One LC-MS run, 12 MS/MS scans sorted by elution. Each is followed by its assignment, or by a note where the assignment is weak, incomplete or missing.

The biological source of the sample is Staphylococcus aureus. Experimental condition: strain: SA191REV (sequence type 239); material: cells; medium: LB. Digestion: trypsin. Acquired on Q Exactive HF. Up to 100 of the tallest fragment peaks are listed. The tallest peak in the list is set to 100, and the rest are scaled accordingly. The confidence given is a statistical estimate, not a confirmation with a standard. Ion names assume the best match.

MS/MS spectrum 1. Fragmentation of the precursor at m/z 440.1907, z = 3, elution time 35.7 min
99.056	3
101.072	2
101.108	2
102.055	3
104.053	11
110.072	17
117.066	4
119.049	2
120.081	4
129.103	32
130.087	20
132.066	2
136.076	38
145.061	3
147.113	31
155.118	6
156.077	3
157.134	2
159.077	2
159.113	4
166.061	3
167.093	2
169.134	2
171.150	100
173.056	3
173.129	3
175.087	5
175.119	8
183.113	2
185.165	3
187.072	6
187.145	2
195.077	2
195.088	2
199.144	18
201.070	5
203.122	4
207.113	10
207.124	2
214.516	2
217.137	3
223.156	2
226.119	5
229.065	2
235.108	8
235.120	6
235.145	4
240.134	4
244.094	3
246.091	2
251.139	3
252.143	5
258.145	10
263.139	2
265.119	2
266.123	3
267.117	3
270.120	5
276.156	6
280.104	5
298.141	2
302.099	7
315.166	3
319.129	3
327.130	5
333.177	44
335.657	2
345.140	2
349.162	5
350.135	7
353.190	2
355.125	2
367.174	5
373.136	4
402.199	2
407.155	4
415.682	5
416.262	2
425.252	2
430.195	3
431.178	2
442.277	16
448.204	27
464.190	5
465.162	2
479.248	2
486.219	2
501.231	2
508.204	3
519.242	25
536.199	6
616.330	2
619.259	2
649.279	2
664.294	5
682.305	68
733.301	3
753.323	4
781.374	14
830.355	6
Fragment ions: y3 +HGG = 270.120; y4 +P = 367.174; y6 +DH = 619.259; y7 +N = 733.301; y8 +P = 830.355; y8^2+ = 415.682; b2 +GS = 145.061; y4-H2O = 349.162; y9-NH3^2+ = 464.190; b3-H2O = 226.119; b7-H2O = 682.305; a2 = 117.066; M immonium = 104.053; H immonium = 110.072
Matches:
  GSVMNPNDHPHGG	99%

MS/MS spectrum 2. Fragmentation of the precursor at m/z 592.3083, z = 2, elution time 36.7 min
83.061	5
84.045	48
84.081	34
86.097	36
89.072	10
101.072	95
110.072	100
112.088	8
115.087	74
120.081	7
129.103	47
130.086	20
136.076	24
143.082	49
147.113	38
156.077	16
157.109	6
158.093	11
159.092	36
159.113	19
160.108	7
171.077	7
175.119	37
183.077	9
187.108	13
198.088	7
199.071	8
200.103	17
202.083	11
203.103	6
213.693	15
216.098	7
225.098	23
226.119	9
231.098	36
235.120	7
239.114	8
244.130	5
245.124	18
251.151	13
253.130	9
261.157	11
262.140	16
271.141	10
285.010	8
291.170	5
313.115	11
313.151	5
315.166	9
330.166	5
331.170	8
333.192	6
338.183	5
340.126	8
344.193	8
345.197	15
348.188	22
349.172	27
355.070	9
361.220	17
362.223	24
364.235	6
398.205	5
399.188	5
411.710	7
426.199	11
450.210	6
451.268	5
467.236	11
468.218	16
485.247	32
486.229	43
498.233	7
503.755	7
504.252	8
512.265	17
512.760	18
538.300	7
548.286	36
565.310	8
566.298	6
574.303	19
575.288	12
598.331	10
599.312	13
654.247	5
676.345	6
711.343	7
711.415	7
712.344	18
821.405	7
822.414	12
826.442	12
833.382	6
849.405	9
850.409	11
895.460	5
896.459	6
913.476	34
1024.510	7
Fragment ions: y1 +K = 147.113; y2 +N = 261.157; y3 +S = 348.188; y4 +H = 485.247; y5 +I = 598.331; y6 +L = 711.415; y7 +N[+0.9840] = 826.442; y8 +S = 913.476; b2 +AA = 143.082; b3 +Q = 271.141; y1-H2O = 129.103; y1-NH3 = 130.086; y2-NH3 = 244.130; y4-H2O = 467.236; y4-NH3 = 468.218; y8-H2O = 895.460; y9-NH3 = 1024.510; y9-H2O^2+ = 512.265; y9-NH3^2+ = 512.760; b3-H2O = 253.130; a2 = 115.087; int IHS = 338.183; int LIH = 364.235; int LIHS = 451.268; Q-NH3 immonium = 84.045; K-NH3 immonium = 84.081; L/I immonium = 86.097; Q immonium = 101.072; H immonium = 110.072
Matches:
  AAQSN[+0.9840]LIHSNK	65%
  AAQSNLIHSN[+0.9840]K	30%
The fragments leave the site open.

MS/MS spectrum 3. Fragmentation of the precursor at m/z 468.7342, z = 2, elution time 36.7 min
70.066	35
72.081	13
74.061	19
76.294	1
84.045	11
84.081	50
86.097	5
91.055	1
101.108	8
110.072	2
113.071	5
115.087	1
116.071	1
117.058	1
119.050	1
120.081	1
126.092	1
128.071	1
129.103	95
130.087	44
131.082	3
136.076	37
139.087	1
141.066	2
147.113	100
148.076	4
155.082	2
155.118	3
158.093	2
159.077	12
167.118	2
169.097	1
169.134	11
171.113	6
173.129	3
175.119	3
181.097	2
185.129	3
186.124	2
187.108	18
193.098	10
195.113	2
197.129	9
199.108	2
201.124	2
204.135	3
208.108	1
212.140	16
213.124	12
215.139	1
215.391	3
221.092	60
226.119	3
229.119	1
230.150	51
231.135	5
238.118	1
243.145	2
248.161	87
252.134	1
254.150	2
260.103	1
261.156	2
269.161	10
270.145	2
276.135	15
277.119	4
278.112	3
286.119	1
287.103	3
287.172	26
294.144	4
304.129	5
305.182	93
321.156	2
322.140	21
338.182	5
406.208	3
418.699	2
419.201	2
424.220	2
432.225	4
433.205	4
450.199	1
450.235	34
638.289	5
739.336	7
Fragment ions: y1 +R = 175.119; y2 +Y = 338.182; y5 +GNE = 638.289; y6 +T = 739.336; y7^2+ +P = 418.699; b2 +VP = 197.129; y1-NH3 = 158.093; y2-NH3 = 321.156; y3-NH3 = 450.199; a2 = 169.134; P immonium = 70.066; V immonium = 72.081; T immonium = 74.061; E-H2O immonium = 84.045; Y immonium = 136.076; y7^2+ isotope = 419.201
Matches:
  VPTGNEYR with an M+1 precursor	65%

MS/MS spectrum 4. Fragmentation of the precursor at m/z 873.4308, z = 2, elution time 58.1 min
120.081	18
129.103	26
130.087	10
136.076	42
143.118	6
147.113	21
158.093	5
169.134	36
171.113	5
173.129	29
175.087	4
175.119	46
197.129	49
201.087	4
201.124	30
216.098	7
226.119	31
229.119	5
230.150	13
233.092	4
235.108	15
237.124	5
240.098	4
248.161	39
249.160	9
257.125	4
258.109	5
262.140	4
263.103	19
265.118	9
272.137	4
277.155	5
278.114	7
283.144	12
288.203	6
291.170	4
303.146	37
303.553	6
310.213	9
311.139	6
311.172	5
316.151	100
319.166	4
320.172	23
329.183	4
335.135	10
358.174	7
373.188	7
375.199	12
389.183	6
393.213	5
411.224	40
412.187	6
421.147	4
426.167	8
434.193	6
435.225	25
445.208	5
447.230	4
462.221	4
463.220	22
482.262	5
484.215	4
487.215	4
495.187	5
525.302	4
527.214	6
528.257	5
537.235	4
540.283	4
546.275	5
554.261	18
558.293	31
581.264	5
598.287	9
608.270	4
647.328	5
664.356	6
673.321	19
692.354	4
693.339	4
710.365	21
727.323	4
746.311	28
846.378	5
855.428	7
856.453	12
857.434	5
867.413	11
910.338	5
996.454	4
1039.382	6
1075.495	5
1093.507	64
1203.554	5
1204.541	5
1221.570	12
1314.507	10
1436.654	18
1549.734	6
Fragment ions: y1 +R = 175.119; y4 +SHF = 546.275; y5 +T = 647.328; y7 +GY = 867.413; y8 +E = 996.454; y9 +P = 1093.507; y10 +Q = 1221.570; y12 +SQ = 1436.654; y13 +I = 1549.734; b2 +PV = 197.129; b3 +I = 310.213; b5 +SQ = 525.302; y1-NH3 = 158.093; y9-H2O = 1075.495; y10-H2O = 1203.554; y10-NH3 = 1204.541; a2 = 169.134; int ISQ-H2O = 311.172; int ISQ = 329.183; F immonium = 120.081; Y immonium = 136.076
Matches:
  PVISQQPEGYTSHFR	99%

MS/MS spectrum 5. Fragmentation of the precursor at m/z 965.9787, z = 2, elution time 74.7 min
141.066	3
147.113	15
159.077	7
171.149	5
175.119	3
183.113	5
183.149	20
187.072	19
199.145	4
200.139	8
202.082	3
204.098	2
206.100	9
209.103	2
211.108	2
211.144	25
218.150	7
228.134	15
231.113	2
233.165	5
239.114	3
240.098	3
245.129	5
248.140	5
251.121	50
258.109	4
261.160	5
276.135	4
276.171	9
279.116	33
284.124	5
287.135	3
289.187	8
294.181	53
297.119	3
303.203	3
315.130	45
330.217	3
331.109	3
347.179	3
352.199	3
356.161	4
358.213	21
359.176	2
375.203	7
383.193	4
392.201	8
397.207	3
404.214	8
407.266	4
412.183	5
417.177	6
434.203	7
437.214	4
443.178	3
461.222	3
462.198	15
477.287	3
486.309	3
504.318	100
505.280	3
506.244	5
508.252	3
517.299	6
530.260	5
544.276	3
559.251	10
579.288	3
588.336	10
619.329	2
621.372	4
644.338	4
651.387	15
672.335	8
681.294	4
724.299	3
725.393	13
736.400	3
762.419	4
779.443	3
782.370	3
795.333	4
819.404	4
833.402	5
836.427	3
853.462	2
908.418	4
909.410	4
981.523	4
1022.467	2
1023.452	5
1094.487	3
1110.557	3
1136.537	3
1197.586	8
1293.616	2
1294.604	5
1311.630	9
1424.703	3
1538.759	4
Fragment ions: y1 +K = 147.113; y2 +A = 218.150; y3 +A = 289.187; y4 +D = 404.214; y5 +L = 517.299; y6 +A = 588.336; y7 +H = 725.393; y8 +Q = 853.462; y10 +EQ = 1110.557; y11 +S = 1197.586; y12 +N = 1311.630; y13 +L = 1424.703; y14 +N = 1538.759; b2 +MF = 279.116; b3 +L = 392.201; b4 +N = 506.244; b5 +L = 619.329; y2-H2O = 200.139; y8-NH3 = 836.427; y12-H2O = 1293.616; y12-NH3 = 1294.604; a2 = 251.121; int DAA = 258.109; int FLN = 375.203; int HALD = 437.214
Matches:
  MFLNLNSEQQHALDAAK with an M+1 precursor	99%

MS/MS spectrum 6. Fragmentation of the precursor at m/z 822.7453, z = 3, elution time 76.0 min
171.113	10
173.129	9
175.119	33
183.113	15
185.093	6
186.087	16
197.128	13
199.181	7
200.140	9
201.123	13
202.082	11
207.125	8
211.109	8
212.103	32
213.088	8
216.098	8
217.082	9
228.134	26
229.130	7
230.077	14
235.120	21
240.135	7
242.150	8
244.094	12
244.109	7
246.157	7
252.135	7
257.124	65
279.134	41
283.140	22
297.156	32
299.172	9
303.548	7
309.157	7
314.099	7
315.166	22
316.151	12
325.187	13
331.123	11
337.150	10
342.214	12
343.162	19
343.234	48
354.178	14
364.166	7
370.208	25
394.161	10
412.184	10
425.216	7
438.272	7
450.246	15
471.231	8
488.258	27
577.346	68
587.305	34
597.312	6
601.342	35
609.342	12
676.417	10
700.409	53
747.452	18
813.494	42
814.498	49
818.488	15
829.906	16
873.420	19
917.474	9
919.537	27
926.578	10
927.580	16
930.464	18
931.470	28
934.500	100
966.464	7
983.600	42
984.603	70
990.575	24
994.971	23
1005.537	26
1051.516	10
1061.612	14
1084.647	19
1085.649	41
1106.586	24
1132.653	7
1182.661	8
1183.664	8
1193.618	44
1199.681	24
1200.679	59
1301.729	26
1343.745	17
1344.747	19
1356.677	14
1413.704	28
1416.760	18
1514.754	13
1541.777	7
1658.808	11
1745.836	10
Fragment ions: y3 +PVK = 343.234; y5 +PH = 577.346; y6 +V = 676.417; y7 +A = 747.452; y8 +A = 818.488; y9 +T = 919.537; y10 +A = 990.575; y11 +A = 1061.612; y12 +A = 1132.653; y14 +PN = 1343.745; b2 +GL = 171.113; y14 isotope = 1344.747
Matches:
  GLFSNEAGMGSAPNAAATAAVPHPVK with an M+1 precursor	80%
  GLFSN[+0.9840]EAGMGSAPNAAATAAVPHPVK	5%
The extra dalton could be deamidation or an isotope peak.

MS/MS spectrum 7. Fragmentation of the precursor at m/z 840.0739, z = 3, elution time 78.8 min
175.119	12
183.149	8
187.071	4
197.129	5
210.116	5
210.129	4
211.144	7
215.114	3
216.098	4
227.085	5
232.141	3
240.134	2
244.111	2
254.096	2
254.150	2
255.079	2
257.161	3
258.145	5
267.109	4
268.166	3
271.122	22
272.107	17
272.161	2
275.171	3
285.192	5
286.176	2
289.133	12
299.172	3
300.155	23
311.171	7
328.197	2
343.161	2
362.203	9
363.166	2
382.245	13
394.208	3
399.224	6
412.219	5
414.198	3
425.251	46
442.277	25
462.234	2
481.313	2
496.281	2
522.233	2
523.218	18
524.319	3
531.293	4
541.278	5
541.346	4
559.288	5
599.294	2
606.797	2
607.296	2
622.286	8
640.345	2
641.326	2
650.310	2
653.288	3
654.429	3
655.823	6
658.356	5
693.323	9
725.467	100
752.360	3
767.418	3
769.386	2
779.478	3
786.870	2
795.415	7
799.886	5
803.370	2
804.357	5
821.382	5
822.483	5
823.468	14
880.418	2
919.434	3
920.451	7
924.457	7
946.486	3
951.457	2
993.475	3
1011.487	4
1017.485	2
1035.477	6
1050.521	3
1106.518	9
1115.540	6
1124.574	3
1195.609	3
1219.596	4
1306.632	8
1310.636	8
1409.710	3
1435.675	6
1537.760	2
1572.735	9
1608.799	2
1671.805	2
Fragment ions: none made
Matches: not identified

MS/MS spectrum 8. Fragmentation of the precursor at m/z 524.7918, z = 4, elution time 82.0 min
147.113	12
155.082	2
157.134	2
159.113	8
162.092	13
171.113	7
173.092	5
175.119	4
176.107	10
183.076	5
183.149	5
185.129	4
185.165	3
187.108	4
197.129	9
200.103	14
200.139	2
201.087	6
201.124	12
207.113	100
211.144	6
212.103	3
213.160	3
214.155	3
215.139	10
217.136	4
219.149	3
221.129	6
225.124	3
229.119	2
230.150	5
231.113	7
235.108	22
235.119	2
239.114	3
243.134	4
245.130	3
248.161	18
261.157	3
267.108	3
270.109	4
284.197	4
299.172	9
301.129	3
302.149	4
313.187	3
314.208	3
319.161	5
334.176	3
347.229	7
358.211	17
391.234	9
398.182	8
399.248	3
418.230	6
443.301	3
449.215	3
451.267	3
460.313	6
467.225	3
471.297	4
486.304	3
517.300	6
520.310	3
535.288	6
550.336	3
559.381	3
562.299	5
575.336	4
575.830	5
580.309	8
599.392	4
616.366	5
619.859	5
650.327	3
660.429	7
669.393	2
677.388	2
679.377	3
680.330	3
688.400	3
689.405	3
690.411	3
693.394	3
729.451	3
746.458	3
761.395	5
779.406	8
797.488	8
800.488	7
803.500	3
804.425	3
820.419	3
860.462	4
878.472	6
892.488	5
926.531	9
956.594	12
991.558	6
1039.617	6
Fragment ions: y1 +K = 147.113; y2 +N = 261.157; y3 +P = 358.211; y4 +K = 486.304; y5 +I = 599.392; y6 +F = 746.458; y8 +PL = 956.594; y11^2+ +PYH = 677.388; b2 +EL = 243.134; b2-H2O = 225.124; a2 = 215.139
Matches:
  ELAESVLPYHPLFIKPNK with an M+1 precursor	90%

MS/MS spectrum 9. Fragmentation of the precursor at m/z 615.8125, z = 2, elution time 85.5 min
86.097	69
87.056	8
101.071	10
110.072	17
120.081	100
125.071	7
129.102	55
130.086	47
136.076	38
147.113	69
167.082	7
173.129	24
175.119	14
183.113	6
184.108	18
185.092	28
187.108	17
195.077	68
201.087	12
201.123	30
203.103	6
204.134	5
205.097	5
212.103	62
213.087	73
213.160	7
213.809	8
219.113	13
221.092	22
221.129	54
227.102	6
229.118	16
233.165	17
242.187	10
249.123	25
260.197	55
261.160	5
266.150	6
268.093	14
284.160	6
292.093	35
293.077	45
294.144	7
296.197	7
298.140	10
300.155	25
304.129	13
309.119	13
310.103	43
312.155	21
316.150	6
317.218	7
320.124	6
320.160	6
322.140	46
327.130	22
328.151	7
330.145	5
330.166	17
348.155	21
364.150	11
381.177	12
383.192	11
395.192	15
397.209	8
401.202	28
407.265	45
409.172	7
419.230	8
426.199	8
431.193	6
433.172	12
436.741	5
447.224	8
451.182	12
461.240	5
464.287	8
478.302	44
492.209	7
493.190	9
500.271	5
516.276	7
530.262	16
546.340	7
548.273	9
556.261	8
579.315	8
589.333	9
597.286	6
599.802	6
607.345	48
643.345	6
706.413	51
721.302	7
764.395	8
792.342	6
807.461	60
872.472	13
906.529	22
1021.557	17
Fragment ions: y1 +K = 147.113; y2 +I = 260.197; y3 +F = 407.265; y4 +G = 464.287; y5 +N[+0.9840] = 579.315; y7 +GQ = 764.395; b2 +YG = 221.092; b3 +V = 320.160; y1-H2O = 129.102; y1-NH3 = 130.086; y2-H2O = 242.187; int N[+0.9840]GF = 320.124; L/I immonium = 86.097; Q immonium = 101.071; F immonium = 120.081; Y immonium = 136.076
Matches:
  YGVFGQN[+0.9840]GFIK	98%

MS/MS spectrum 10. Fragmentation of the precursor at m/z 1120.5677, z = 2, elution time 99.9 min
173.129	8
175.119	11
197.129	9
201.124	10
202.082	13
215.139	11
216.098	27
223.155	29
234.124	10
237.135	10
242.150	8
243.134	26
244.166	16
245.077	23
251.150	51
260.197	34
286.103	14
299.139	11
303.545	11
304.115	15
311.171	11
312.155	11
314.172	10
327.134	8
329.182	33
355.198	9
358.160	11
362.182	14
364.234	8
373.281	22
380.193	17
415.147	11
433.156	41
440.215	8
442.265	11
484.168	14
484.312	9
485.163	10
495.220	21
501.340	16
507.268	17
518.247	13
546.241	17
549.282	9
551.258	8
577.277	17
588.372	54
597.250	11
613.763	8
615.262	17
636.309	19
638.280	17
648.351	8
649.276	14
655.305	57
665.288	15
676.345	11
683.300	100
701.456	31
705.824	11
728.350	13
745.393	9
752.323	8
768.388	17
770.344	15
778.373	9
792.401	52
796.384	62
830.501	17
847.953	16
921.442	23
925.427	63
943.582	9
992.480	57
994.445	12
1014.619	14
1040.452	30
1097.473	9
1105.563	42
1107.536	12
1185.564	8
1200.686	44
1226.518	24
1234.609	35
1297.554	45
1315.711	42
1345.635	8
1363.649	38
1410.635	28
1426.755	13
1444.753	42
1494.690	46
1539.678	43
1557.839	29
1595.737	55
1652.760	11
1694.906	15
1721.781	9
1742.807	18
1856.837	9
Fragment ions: y2 +LK = 260.197; y3 +L = 373.281; y4 +Q = 501.340; y5 +S = 588.372; y6 +I = 701.456; y7 +E = 830.501; y8 +L = 943.582; y9 +A = 1014.619; y11 +GE = 1200.686; y12 +N[+0.9840] = 1315.711; y13 +E = 1444.753; y14 +L = 1557.839; y15 +H = 1694.906; y15^2+ = 847.953; b3 +STD = 304.115; b4 +E = 433.156; b5 +L = 546.241; b6 +H = 683.300; b7 +L = 796.384; b8 +E = 925.427; b9 +N[+0.9840] = 1040.452; b10 +G = 1097.473; b11 +E = 1226.518; b11^2+ = 613.763; b12 +A = 1297.554; b12^2+ = 649.276; b13 +L = 1410.635; b13^2+ = 705.824; b14 +E = 1539.678; b14^2+ = 770.344; b15 +I = 1652.760; y4-NH3 = 484.312; y13-H2O = 1426.755; b3-H2O = 286.103; b4-H2O = 415.147; b6-H2O = 665.288; b7-H2O = 778.373; b16-H2O = 1721.781; a5 = 518.247; a6 = 655.305; a7 = 768.388; int IS-CO = 173.129; int IS = 201.124; int EL-CO = 215.139; int SQ = 216.098; int LH-CO = 223.155; int QL = 242.150; int EL = 243.134; int DE = 245.077; int LH = 251.150; int ISQ-H2O = 311.171; int EAL = 314.172; int ISQ = 329.182; int DEL = 358.160; int ELH-H2O = 362.182; int LHL = 364.234; int ELH = 380.193; int ISQL = 442.265; int DELH = 495.220
Matches:
  STDELHLEN[+0.9840]GEALEISQLLK	99%

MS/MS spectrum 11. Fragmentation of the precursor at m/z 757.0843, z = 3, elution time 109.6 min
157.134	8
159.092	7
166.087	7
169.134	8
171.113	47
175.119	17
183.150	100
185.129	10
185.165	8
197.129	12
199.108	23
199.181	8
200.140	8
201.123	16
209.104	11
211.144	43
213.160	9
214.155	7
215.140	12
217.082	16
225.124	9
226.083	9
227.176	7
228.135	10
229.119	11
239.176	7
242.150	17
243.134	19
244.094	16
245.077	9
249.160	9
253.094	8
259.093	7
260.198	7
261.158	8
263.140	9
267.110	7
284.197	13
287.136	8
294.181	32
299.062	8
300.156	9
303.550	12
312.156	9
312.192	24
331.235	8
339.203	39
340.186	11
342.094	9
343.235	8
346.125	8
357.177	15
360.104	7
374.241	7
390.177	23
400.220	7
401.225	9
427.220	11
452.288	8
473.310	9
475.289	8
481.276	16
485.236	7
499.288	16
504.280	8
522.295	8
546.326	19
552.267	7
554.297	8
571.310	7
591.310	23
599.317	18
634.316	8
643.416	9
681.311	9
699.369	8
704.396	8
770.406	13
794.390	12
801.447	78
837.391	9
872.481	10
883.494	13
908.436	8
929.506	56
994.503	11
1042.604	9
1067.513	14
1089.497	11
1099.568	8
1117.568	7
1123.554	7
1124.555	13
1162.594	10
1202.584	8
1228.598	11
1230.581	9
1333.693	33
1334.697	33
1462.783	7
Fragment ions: y2 +FK = 294.181; y4 +EE = 552.267; y5 +E = 681.311; y6 +I = 794.390; y8 +SI = 994.503; y9 +E = 1123.554; y11 +PI = 1333.693; b2 +PI = 211.144; b3 +Q = 339.203; b4 +I = 452.288; a2 = 183.150; int PIE = 340.186; int IEN = 357.177; int PIES = 427.220; int QIEN = 485.236; y11 isotope = 1334.697
Matches:
  PIQIENIKPIESIIEEEFK	99%

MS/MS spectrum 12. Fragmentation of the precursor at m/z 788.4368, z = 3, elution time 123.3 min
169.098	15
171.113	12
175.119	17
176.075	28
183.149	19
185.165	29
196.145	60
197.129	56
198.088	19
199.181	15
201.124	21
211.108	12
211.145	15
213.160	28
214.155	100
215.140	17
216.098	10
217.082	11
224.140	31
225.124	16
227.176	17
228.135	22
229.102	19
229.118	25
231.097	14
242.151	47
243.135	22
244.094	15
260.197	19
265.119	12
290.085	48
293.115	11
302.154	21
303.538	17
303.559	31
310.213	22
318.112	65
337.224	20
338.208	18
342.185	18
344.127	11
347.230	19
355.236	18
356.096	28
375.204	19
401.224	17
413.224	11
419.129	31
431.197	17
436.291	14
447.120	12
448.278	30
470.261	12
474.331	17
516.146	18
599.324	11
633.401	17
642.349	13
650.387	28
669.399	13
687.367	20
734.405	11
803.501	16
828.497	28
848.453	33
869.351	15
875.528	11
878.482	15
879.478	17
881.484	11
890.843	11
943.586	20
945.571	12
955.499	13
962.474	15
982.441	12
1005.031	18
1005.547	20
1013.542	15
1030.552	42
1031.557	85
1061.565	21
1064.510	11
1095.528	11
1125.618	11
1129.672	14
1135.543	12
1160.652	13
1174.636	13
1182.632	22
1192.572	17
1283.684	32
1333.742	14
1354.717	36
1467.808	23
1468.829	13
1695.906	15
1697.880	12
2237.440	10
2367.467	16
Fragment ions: y2 +LK = 260.197; y3 +S = 347.230; y4 +T = 448.278; y11 = 1125.618; y12 +G = 1182.632; y13 +T = 1283.684; y13^2+ = 642.349; y14 +A = 1354.717; y15^2+ +L = 734.405; y17 +PM = 1695.906; y17^2+ = 848.453; y19^2+ +VD = 955.499; y20^2+ +V = 1005.031; y21^2+ +I = 1061.565; b2 +QI = 242.151; b3 +I = 355.236; b15 = 1467.808; b2-H2O = 224.140; b2-NH3 = 225.124; b3-H2O = 337.224; b3-NH3 = 338.208; b4-H2O = 436.291; b6-H2O = 650.387; b8-H2O = 878.482; b8-NH3 = 879.478; a2 = 214.155; int GAS-H2O = 198.088; int GAS = 216.098; int PML = 342.185; int DPM = 344.127; int PMLA = 413.224
Matches:
  QIIVVDPMLATGASAIEAITSLK plus a sodium ion in place of a proton (+21.982 Da), site not determined	90%